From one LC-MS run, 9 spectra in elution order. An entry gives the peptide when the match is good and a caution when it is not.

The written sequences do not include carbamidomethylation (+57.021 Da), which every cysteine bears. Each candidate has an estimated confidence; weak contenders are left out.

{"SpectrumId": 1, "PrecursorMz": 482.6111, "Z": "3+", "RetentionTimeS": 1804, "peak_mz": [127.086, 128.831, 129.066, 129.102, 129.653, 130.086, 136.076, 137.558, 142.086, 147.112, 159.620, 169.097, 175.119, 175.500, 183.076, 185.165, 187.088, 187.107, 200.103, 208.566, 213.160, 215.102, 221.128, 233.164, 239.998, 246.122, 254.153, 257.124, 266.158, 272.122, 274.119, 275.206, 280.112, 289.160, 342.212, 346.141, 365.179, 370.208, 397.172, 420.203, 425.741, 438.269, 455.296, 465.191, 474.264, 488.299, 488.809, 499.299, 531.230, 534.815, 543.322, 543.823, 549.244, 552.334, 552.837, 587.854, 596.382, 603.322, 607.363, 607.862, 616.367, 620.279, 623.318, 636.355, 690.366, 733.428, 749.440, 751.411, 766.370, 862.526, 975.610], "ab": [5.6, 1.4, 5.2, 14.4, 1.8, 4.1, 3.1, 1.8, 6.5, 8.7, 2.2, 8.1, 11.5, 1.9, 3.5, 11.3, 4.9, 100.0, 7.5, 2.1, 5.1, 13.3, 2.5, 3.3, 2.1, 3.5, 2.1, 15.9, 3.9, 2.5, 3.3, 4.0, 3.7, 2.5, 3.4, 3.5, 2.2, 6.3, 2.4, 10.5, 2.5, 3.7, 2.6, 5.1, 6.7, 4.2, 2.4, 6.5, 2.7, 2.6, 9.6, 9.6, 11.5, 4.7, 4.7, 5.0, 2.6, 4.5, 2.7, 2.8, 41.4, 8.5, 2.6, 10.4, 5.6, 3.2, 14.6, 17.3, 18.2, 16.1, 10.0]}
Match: DVGAQILLHSHKK (very strong)
Fragment ions:
GA internal: 129.066
y1-H2O: 129.102
y1-NH3: 130.086
y1: 147.112
a2: 187.107
AQ internal: 200.103
b2: 215.102
GAQ internal: 257.124
HK internal: 266.158
b3: 272.122
y2: 275.206
GAQI internal: 370.208
b9++: 474.264
y8++: 488.299
y4: 499.299
y9-H2O++: 543.322
y9-NH3++: 543.823
y9++: 552.334
y9++ iso1: 552.837
y10++: 587.854
y11-H2O++: 607.363
y11-NH3++: 607.862
y11++: 616.367
y5: 636.355
y6: 749.440
y7: 862.526
y8: 975.610

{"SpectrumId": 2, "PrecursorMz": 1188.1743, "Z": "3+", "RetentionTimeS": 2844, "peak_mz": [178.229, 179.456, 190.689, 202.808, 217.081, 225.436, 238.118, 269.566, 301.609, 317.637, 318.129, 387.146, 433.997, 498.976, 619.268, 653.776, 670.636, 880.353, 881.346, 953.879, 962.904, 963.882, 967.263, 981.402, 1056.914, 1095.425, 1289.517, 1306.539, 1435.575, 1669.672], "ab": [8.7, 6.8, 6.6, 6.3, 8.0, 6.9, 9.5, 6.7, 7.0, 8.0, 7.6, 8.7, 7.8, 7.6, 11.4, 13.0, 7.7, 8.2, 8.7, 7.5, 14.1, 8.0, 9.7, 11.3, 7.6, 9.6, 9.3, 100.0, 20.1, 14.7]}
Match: SETSVANGSQSESSVSTPSASFEPNNTCENSQSR (weak)
Fragment ions:
b2: 217.081
b3: 318.129
b4-H2O: 387.146
PSASFE internal: 619.268
y11++: 653.776
y7: 880.353
y17++: 962.904
y8: 981.402
y11-NH3: 1289.517
y11: 1306.539
y12: 1435.575
y14: 1669.672

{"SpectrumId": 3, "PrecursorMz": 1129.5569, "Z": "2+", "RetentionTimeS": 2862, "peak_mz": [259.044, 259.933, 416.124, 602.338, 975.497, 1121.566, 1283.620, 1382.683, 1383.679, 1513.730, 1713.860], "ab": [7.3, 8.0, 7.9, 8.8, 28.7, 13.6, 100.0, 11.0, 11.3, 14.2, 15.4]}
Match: KNSSQSLMVPQSGSPEPESIR (weak)
Fragment ions:
b9: 975.497
y12: 1283.620
y13: 1382.683
y13 iso1: 1383.679
y14: 1513.730
y16: 1713.860

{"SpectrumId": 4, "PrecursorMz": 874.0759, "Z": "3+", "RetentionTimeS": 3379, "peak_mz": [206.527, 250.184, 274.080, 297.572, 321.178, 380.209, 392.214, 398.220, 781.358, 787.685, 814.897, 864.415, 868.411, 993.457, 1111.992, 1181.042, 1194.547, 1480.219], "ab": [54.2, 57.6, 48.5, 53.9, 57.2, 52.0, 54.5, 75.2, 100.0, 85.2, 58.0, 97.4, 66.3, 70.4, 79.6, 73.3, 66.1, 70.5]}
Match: FLHTLDWQEEKEAETGAENASSK (weak)
Fragment ions:
y3: 321.178
b3-H2O: 380.209
y4: 392.214
b3: 398.220
y15-H2O++: 781.358
y9: 864.415
p-NH3+++: 868.411
y10: 993.457
y20++: 1111.992

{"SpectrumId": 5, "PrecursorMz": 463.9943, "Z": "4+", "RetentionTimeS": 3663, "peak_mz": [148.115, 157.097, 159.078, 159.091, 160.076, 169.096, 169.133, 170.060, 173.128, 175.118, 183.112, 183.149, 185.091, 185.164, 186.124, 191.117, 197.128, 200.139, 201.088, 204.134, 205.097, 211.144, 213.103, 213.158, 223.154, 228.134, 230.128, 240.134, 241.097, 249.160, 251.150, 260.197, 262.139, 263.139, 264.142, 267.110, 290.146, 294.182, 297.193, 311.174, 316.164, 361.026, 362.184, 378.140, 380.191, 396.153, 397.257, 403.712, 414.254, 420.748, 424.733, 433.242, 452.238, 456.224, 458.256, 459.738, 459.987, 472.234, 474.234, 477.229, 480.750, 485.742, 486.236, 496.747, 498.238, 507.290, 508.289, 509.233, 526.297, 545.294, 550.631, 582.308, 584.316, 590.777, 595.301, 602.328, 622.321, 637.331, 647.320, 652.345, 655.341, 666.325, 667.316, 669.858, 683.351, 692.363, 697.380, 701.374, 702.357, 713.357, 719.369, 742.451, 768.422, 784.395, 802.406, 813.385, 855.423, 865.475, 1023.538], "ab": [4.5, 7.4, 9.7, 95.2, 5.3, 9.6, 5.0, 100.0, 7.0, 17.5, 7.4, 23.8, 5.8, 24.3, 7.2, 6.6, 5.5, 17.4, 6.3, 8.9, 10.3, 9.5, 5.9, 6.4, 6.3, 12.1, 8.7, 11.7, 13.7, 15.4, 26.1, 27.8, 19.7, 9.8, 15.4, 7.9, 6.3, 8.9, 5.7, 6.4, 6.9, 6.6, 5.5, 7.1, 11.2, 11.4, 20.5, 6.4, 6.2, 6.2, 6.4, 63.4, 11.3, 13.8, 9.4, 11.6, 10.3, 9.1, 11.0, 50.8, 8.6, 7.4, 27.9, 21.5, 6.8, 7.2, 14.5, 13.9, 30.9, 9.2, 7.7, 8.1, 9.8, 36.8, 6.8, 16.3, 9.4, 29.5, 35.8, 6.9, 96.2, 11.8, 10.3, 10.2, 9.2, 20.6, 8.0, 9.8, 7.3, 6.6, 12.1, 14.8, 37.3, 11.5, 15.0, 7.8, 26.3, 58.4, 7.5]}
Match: WAEKPAFGTPLEEHLK (very strong)
Fragment ions:
immonium W: 159.091
a2: 230.128
y2: 260.197
KPA internal: 297.193
PAF internal: 316.164
EHL-H2O internal: 362.184
EEH-H2O internal: 378.140
EHL internal: 380.191
EEH internal: 396.153
y3: 397.257
y7-NH3++: 424.733
y7++: 433.242
p-NH3++++: 459.738
p-NH3++++ iso1: 459.987
PAFGT internal: 474.234
b9-H2O++: 485.742
b9-NH3++: 486.236
b4-NH3: 498.238
y4-H2O: 508.289
LEEH internal: 509.233
y4: 526.297
y5-H2O: 637.331
y5: 655.341
b6-NH3: 666.325
y12++: 669.858
b6: 683.351
PLEEHL internal: 719.369
y6: 768.422
b7-NH3: 813.385
y7: 865.475
y9: 1023.538

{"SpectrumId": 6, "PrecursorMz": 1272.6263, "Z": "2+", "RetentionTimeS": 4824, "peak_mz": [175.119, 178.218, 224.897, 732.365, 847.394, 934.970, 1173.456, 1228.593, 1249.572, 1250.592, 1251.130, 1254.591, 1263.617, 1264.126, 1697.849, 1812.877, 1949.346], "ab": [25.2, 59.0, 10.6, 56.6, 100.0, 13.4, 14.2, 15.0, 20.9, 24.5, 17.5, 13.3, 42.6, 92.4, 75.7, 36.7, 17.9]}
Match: IYSRPDDSVSELWTHAQVVGER (weak)
Fragment ions:
y1: 175.119
b6: 732.365
b7: 847.394
b11: 1249.572
p-H2O++: 1263.617
p-NH3++: 1264.126
y15: 1697.849
y16: 1812.877

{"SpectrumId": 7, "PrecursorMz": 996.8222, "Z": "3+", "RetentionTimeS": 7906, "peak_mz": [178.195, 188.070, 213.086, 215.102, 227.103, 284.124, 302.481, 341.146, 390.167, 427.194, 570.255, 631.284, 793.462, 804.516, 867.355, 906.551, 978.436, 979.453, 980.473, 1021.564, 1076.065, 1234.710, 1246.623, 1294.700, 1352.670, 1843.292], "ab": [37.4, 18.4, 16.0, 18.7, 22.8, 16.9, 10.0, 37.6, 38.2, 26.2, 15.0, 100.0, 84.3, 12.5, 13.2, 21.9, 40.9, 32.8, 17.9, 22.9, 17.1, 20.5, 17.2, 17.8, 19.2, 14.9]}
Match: VDAPDPGADPLASSVNGMCLDIPAHLSIR (weak)
Fragment ions:
b2: 215.102
DAP internal: 284.124
DPGA internal: 341.146
y7: 793.462
y8: 906.551
y9: 1021.564
y20++: 1076.065
y11: 1294.700

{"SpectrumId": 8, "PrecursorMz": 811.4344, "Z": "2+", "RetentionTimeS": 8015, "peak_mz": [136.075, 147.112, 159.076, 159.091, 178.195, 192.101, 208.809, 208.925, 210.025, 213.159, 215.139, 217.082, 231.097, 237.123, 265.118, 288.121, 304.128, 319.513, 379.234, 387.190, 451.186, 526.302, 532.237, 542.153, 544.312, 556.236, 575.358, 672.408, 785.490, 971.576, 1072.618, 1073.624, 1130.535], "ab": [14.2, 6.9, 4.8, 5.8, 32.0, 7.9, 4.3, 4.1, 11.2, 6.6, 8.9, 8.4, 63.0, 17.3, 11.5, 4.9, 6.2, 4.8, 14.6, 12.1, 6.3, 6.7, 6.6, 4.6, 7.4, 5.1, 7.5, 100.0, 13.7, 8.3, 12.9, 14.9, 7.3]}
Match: YTGEVTWIPPAIFK (very strong)
Fragment ions:
immonium Y: 136.075
y1: 147.112
TG internal: 159.076
immonium W: 159.091
a2: 237.123
b2: 265.118
TGE internal: 288.121
b3-H2O: 304.128
IPPA internal: 379.234
TGEV internal: 387.190
b4: 451.186
PPAIF internal: 526.302
b5-H2O: 532.237
y5: 575.358
y6: 672.408
y7: 785.490
y8: 971.576
y9: 1072.618
y9 iso1: 1073.624

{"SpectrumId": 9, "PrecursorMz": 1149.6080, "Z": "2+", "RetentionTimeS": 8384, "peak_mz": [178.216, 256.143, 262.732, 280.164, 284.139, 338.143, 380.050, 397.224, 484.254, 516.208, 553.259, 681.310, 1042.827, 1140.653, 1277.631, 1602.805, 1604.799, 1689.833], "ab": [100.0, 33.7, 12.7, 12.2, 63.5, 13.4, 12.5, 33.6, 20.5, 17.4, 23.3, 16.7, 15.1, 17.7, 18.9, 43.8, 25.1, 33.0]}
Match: VLPWLSPEVLQQNLQGYDAK (strong)
Fragment ions:
LPW internal: 397.224
PWLS internal: 484.254
y5: 553.259
y6: 681.310
y11: 1277.631
y14: 1602.805
y15: 1689.833

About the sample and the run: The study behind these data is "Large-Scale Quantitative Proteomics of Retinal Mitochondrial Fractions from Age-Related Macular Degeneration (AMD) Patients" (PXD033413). Organism: Homo sapiens. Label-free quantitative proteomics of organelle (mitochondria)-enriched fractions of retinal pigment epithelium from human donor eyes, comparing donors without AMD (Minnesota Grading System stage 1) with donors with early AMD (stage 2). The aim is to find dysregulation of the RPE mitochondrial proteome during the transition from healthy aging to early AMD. Sample conditions: material: retinal pigment epithelium, organelle-enriched fraction; clinical group: early AMD (Minnesota Grading System stage 2). The digesting enzyme was trypsin. Acquisition was done on Orbitrap Fusion Lumos.